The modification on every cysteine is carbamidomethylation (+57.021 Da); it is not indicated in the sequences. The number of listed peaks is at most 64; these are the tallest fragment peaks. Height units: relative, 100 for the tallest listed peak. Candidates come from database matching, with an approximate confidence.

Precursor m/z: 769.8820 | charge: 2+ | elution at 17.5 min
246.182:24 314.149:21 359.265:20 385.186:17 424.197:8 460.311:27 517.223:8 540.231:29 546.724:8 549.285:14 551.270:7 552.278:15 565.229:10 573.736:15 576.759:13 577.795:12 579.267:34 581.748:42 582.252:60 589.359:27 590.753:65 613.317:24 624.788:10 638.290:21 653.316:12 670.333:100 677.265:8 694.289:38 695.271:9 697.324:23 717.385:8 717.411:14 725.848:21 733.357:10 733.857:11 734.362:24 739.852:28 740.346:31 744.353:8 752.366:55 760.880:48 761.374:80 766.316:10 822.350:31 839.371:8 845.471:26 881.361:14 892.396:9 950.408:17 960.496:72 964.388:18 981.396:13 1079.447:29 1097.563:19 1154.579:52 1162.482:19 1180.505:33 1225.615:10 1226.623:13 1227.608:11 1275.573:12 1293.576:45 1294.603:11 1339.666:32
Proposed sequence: AQNAGHDQQETIVK (confidence 99%)
Chemical formula: C63H103N21O24
Monoisotopic mass: 1537.7485 Da
Precursor error: +0.6 ppm
Intensity explained: 77%
Termini: one end was not made by the enzyme
Order not fixed by the main ion series: V13-K14
Annotated peaks:
  246.182 y2
  314.149 b3
  359.265 y3
  385.186 b4
  424.197 b5-H2O
  460.311 y4
  540.231 b10²⁺
  549.285 y9²⁺
  551.270 a6
  577.795 y10²⁺
  579.267 b6
  581.748 b11-H2O²⁺
  582.252 b11-H2O²⁺ isotope
  589.359 y5
  590.753 b11²⁺
  613.317 y11²⁺
  638.290 b12-H2O²⁺
  670.333 y12²⁺
  677.265 b7-NH3
  694.289 b7
  717.411 y6
  725.848 y13-NH3²⁺
  734.362 y13²⁺
  760.880 precursor-H2O²⁺
  761.374 precursor-NH3²⁺
  822.350 b8
  845.471 y7
  950.408 b9
  960.496 y8
  1079.447 b10
  1097.563 y9
  1154.579 y10
  1162.482 b11-H2O
  1180.505 b11
  1225.615 y11
  1226.623 y11 isotope
  1275.573 b12-H2O
  1293.576 b12
  1339.666 y12

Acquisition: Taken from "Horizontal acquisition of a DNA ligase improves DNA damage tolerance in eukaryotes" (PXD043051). The sample analysed here came from Adineta vaga. The sample: material: whole animal soluble protein extract. Proteolytic enzyme: trypsin. Instrument: timsTOF Pro.